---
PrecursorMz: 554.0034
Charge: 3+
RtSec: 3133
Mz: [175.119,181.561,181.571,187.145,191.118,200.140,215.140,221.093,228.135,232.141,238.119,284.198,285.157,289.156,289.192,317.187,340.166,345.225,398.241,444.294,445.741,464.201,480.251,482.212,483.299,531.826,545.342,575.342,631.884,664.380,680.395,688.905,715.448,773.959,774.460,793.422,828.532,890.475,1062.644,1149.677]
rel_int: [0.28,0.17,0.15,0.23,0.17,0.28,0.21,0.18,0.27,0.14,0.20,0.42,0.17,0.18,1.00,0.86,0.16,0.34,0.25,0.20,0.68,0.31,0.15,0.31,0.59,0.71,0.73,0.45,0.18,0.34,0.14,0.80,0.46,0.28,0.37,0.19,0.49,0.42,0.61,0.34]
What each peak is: 175.119 y1 | 232.141 y2 | 345.225 y3 | 828.532 y7 | 483.299 y8^2+ | 1062.644 y9 | 531.826 y9^2+ | 1149.677 y10 | 575.342 y10^2+ | 631.884 y11^2+ | 688.905 y12^2+ | 773.959 y13^2+ | 284.198 b2 | 398.241 b3 | 680.395 y12-NH3^2+ | 200.140 internal-NI-CO | 228.135 internal-NI | 285.157 internal-K(+42.01)N | 774.460 y13^2+ iso1
Candidate: LK(+42.01)NISPHSK(+42.01)LILGR [fairly high]
Mods: acetylation on K2 and acetylation on K9
Chemical formula: C75H130N22O20
Calculated monoisotopic mass: 1658.9832 Da
Intensity explained: 49%
Residues the ladder does not order: S8-I11

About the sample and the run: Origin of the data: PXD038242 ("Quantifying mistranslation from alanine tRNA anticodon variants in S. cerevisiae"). Biological source: Saccharomyces cerevisiae. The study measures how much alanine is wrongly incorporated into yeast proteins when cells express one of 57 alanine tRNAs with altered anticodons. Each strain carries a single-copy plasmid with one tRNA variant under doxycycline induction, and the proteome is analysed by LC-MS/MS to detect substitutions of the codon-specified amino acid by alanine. Sample details: material: cells; medium: medium lacking leucine and uracil. The digest was prepared with trypsin. The mass spectrometer used was Orbitrap Eclipse, with HCD as the fragmentation method.